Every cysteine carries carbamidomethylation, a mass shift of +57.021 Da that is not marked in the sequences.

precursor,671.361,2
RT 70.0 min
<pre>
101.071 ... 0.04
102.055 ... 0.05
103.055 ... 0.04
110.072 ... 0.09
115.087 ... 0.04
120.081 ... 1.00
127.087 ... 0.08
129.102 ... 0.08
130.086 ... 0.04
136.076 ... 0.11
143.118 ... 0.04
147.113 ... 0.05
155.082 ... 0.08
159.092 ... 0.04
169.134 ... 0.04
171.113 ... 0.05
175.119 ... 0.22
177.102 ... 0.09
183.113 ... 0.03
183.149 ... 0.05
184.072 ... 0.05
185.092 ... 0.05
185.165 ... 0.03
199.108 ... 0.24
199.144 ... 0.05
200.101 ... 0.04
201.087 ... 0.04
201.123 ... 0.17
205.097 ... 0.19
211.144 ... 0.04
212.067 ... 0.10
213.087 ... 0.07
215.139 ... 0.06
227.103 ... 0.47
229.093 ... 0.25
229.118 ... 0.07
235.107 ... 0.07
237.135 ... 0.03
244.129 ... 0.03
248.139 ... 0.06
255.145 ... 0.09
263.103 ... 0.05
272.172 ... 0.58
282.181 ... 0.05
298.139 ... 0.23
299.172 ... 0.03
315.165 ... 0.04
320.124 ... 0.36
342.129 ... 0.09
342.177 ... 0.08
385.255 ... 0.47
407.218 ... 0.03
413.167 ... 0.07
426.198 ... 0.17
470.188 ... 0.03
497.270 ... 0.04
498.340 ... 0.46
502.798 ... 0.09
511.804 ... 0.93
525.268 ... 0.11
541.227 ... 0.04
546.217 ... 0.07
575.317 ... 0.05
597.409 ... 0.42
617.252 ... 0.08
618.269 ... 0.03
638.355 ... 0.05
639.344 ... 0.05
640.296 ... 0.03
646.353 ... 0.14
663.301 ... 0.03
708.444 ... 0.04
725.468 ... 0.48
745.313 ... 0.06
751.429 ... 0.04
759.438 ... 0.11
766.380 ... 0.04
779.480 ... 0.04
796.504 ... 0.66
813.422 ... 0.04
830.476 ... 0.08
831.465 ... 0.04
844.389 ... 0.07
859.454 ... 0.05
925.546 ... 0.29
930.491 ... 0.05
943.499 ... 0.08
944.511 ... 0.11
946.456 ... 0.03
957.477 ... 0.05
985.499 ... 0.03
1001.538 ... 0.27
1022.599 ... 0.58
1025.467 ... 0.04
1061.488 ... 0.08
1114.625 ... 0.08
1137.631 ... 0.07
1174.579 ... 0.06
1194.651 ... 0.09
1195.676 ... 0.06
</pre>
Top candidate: FGDPEAQVILPR (confident)
Modified residues: none
Formula: C61H96N16O18
Bond coverage: 11 of 11
Neutral mass: 1340.707 Da
Labelled peaks: 101.07 -> imm Q | 102.06 -> imm E | 120.08 -> imm F | 175.12 -> y1+ | 177.10 -> a2+ | 183.15 -> internal LP-CO | 185.09 -> internal DP-CO | 199.11 -> internal PE-CO | 200.10 -> internal AQ | 201.09 -> internal EA | 205.10 -> b2+ | 211.14 -> internal LP | 213.09 -> internal DP | 227.10 -> internal PE | 255.15 -> y2-NH3+ | 272.17 -> y2+ | 298.14 -> internal PEA | 299.17 -> internal AQV | 320.12 -> b3+ | 342.13 -> internal DPE | 385.26 -> y3+ | 413.17 -> internal DPEA | 426.20 -> internal PEAQ | 498.34 -> y4+ | 502.80 -> y9-H2O++ | 511.80 -> y9++ | 525.27 -> internal PEAQV | 546.22 -> b5+ | 597.41 -> y5+ | 617.25 -> b6+ | 638.36 -> internal PEAQVI | 708.44 -> y6-NH3+ | 725.47 -> y6+ | 745.31 -> b7+ | 779.48 -> y7-NH3+ | 796.50 -> y7+ | 844.39 -> b8+ | 925.55 -> y8+ | 957.48 -> b9+ | 1022.60 -> y9+ | 1137.63 -> y10+ | 1194.65 -> y11+

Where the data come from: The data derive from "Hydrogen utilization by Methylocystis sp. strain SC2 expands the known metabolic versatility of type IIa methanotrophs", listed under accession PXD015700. The biological source of the sample is Methylocystis hydrogenophila. The protein sample was treated with trypsin for digestion. The measurements were made on Q Exactive.